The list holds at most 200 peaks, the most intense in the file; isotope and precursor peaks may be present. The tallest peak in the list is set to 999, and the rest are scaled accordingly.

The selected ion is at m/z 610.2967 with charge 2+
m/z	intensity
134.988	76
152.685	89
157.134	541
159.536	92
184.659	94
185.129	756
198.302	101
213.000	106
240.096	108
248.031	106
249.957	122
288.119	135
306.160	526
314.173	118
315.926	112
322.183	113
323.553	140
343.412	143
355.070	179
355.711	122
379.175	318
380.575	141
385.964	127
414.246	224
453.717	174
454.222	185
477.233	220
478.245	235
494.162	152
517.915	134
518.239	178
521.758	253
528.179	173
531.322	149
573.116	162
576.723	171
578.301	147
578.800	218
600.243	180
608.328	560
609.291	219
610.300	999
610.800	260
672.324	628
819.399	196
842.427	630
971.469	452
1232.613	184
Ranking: {"LAESFGHVGM(ox)R": "99%"}
Modified residues: oxidation on M10 | Formula: C52H82N16O16S | Mass error: -2.2 ppm | Share of listed intensity explained: 59% | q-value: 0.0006 | Observed mass: 1218.579 Da
Identified fragments: 379.175 = y3; 478.245 = y4; 672.324 = y6; 819.399 = y7; 453.717 = y8++; 518.239 = y9++; 185.129 = b2; 314.173 = b3; 414.246 = y4-CH4SO; 608.328 = y6-CH4SO; 842.427 = y8-CH4SO; 971.469 = y9-CH4SO; 157.134 = a2; 578.301 = p-CH4SO++; 610.300 = p++; 288.119 = int AES; 454.222 = y8++ isotope; 610.800 = p++ isotope

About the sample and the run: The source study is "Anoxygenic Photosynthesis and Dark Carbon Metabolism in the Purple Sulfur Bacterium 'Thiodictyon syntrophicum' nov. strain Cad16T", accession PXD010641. The specimen is from Candidatus Thiodictyon syntrophicum str. Cad16. Experimental condition: strain: Cad16T; genome: GCA_002813775.1; material: cells from in situ dialysis bag culture; medium: autotrophic Pfennig's medium II; setting: Lake Cadagno chemocline, in situ. Proteins were subjected to digestion with trypsin. Precursors were fragmented using HCD; instrument: Q Exactive.